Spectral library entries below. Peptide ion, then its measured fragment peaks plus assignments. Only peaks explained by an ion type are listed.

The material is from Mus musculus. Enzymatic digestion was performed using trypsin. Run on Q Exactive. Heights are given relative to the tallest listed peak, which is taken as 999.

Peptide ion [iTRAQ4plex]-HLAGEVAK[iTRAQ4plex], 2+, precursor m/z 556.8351
110.07	123	imm(H)
145.11	684	whole tag
254.17	87	a1+
258.11	106	int. AGE
282.17	332	b1+
286.14	55	int. GEV
291.21	999	y1+
357.18	52	int. AGEV
362.25	829	y2+
371.19	80	int. LAGE
395.25	171	b2+
461.32	501	y3+
466.29	82	b3+
523.32	48	b4+
572.35	51	y4-H2O+
590.36	117	y4+
624.36	52	a5+
647.38	591	y5+
652.35	153	b5+
718.42	867	y6+
751.42	59	b6+
831.51	661	y7+
Confidence: confident, 99%

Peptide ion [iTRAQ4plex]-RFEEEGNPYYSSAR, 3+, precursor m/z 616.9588
136.08	236	imm(Y)
145.11	180	whole tag
158.09	77	y1-NH3+
175.12	321	y1+
229.13	77	y2-NH3+
233.13	325	int. PY-CO
261.12	137	int. PY
289.16	79	b3++
333.19	96	y3+
353.69	129	b4++
418.21	127	b5++
420.22	385	y4+
446.72	213	b6++
495.23	104	b7-NH3++
503.74	311	b7++
552.27	66	b8++
565.27	69	y5-H2O+
566.26	71	y5-NH3+
577.32	92	b3+
583.28	999	y5+
706.36	128	b4+
746.35	579	y6+
807.41	74	a5+
835.41	127	b5+
843.40	503	y7+
864.43	69	a6+
892.43	266	b6+
978.47	193	a7+
989.44	119	b7-NH3+
1006.47	627	b7+
Confidence: confident, 99%

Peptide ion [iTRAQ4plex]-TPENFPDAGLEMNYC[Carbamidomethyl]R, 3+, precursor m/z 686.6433
120.08	544	imm(F)
136.08	462	imm(Y)
145.11	999	whole tag
175.12	516	y1+
246.16	152	b1+
444.26	522	a3+
586.30	383	b4+
612.26	110	y4+
705.37	145	a5+
733.37	313	b5+
743.30	249	y5+
872.34	252	y6+
1042.44	124	y8+
Confidence: confident, 99%

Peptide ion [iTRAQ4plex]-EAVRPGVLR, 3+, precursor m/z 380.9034
112.09	187	imm(R-NH3)
145.11	186	whole tag
155.08	151	int. PG
158.09	268	y1-NH3+
175.12	999	y1+
246.16	102	a1+
254.15	189	int. PGV
271.18	345	y5++
274.15	142	b1+
288.20	118	y2+
300.68	66	b4++
345.19	271	b2+
377.72	122	b6++
387.27	59	y3+
416.26	71	a3+
434.28	124	y8++
444.26	116	b3+
444.29	263	y4+
524.32	95	y5-NH3+
541.35	594	y5+
583.33	85	b4-NH3+
680.42	58	y6-NH3+
779.49	47	y7-NH3+
Confidence: confident, 99%

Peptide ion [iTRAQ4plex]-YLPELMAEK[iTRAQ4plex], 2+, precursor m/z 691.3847
102.06	75	imm(E)
136.08	456	imm(Y)
145.11	494	whole tag
280.18	99	a1+
291.21	999	y1+
308.17	364	b1+
340.19	191	int. LPE
402.25	135	y2-H2O+
420.26	233	y2+
491.30	246	y3+
622.34	184	y4+
735.42	157	y5+
846.45	56	y6-H2O+
864.46	69	y6+
961.52	494	y7+
1074.60	69	y8+
Confidence: confident, 99%